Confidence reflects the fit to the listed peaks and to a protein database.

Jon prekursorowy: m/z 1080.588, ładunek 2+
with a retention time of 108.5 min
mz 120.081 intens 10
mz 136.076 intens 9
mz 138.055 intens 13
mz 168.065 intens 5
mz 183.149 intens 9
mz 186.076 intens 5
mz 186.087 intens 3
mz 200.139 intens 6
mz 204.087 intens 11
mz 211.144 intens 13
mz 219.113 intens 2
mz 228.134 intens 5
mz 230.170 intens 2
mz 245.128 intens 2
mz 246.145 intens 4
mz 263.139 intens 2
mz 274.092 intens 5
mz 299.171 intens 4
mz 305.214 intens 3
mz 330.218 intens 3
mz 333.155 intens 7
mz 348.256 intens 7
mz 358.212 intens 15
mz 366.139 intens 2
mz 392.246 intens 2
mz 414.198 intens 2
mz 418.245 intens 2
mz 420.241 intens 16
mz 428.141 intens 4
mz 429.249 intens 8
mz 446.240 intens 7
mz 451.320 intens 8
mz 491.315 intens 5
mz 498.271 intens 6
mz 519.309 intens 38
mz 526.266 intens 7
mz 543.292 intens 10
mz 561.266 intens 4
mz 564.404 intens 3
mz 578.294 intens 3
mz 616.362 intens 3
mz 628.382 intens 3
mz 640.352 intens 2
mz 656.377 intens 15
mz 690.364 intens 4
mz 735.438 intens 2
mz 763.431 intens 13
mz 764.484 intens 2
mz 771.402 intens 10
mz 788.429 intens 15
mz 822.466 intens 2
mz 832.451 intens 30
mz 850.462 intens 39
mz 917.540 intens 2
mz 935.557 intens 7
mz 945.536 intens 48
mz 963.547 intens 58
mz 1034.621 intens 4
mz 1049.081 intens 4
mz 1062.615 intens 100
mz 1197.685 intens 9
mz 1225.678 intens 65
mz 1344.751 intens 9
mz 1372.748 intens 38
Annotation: y2 +LN 246.145, y5 +FAN 578.294, y7 +PL 788.429, b1 +[+304.2071]-D 420.241, b2 +V 519.309, b3 +P 616.362, b4 +F 763.431, b5 +S 850.462, b6 +I 963.547, b7 +V 1062.615, b8 +Y 1225.678, b9 +F 1372.748, y2-18 228.134, y4-17 414.198, y5-17 561.266, y7-17 771.402, b5-18 832.451, b6-18 945.536, a1 392.246, a2 491.315, a4 735.438, a5 822.466, a6 935.557, a7 1034.621, a8 1197.685, a9 1344.751, int(PL-28) 183.149, int(AN) 186.087, int(PL) 211.144, int(FA) 219.113, int(PF) 245.128, int(VY) 263.139, int(ANL) 299.171, int(FAN) 333.155, int(FPL) 358.212, int(PLFA) 429.249, int(LFAN) 446.240, int(PLFAN) 543.292, int(PLFANL) 656.377, immonium F 120.081, immonium Y 136.076, cleaved tag 305.214
Putative peptide: [+304.2071]-DVPFSIVYFPLFANLN
Certainty: firm
Explained intensity: 86%
Bonds covered: 11 of 15
Protein match: Mitochondrial glutamate carrier 1 (Slc25a22, A0A0G2K5L2)
Species: Rattus norvegicus
Observed mass: 2159.161 Da
Peptide ends: one end was not made by the enzyme
Residues whose order the peaks leave open: P10-L11, F12-N14, L15-N16

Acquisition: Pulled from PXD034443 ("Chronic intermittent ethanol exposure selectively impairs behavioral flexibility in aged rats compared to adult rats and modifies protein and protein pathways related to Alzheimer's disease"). The sample analysed here came from Rattus norvegicus. Sample details: material: hippocampus; time: aged (70 weeks old at start); tmt mix: ethanol gavage and water gavage rats; fraction: 22. Proteolysis was carried out with trypsin. MS instrument: Q Exactive HF.